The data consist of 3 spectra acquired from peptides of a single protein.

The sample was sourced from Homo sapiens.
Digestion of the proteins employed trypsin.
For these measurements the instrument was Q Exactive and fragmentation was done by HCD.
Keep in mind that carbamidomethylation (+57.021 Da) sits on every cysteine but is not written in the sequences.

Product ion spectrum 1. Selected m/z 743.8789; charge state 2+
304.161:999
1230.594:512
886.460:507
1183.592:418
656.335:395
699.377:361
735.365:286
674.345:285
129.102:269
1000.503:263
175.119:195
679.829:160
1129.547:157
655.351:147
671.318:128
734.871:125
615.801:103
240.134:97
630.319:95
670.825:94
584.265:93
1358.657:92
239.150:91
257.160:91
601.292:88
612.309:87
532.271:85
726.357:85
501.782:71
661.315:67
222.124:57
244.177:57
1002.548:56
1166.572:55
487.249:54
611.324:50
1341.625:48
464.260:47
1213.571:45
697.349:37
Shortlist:
#1 KQTENPKELDER (prob. 0.99)
Explained peaks: y1 175.119 | b2-H2O 239.150 | b2-NH3 240.134 | b2 257.160 | y2 304.161 | b4 487.249 | y4 532.271 | b5-NH3 584.265 | b5 601.292 | y10++ 615.801 | y5 661.315 | y11-H2O++ 670.825 | y11-NH3++ 671.318 | y11++ 679.829 | parent-H2O++ 734.871 | parent-NH3++ 735.365 | y7 886.460 | y8 1000.503 | y9 1129.547 | b10-NH3 1166.572 | b10 1183.592 | y10-NH3 1213.571 | y10 1230.594 | y11-NH3 1341.625 | y11 1358.657

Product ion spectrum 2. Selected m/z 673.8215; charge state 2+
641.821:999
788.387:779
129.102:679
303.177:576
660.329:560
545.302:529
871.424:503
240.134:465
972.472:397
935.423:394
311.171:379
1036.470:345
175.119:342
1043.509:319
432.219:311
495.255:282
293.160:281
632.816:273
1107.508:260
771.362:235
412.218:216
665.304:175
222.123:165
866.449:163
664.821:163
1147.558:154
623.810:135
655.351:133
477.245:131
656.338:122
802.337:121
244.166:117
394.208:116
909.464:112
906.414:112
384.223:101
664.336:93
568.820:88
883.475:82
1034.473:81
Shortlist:
#1 (pyro)-QKATM(ox)QDLEQR (prob. 0.99)
Explained peaks: y1 175.119 | b2-H2O 222.123 | b2 240.134 | b3-H2O 293.160 | y2 303.177 | b3 311.171 | a4 384.223 | b4-H2O 394.208 | b4 412.218 | y3 432.219 | b5-CH4SO 495.255 | y4 545.302 | parent-CH4SO++ 641.821 | y5 660.329 | parent-H2O++ 664.821 | parent-NH3++ 665.304 | y6-NH3 771.362 | y6 788.387 | b7 802.337 | y7-CH4SO 871.424 | y7 935.423 | y8-CH4SO 972.472 | y8 1036.470 | y9-CH4SO 1043.509 | y9 1107.508

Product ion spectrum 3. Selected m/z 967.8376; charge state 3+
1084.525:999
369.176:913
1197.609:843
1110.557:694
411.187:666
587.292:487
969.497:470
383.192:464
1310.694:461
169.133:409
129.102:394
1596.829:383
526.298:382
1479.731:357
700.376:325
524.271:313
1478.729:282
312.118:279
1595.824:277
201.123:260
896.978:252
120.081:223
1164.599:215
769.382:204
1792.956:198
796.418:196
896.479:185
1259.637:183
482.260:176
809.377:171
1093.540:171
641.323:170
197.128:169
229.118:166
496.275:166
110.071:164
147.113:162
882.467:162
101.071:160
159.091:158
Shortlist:
#1 (pyro)-QAEVIKGSWQPVGDLLIDSLQDHLEK (prob. 0.99)
Explained peaks: imm(Q) 101.071 | imm(H) 110.071 | y1-H2O 129.102 | y1 147.113 | imm(W) 159.091 | internal PV-CO 169.133 | internal PV 197.128 | internal SL 201.123 | internal EV 229.118 | b3 312.118 | internal PVGD 369.176 | a4 383.192 | b4 411.187 | internal PVGDL 482.260 | a5 496.275 | b5 524.271 | y4 526.298 | y5 641.323 | y6 769.382 | b8 796.418 | y7 882.467 | y16++ 896.479 | y16++ 13C 896.978 | y8 969.497 | y9 1084.525 | b10 1110.557 | y10 1197.609 | y11 1310.694 | b14 1478.729 | b14 13C 1479.731 | y14 1595.824 | y14 13C 1596.829

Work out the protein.
Dystrophin (DMD, P11532).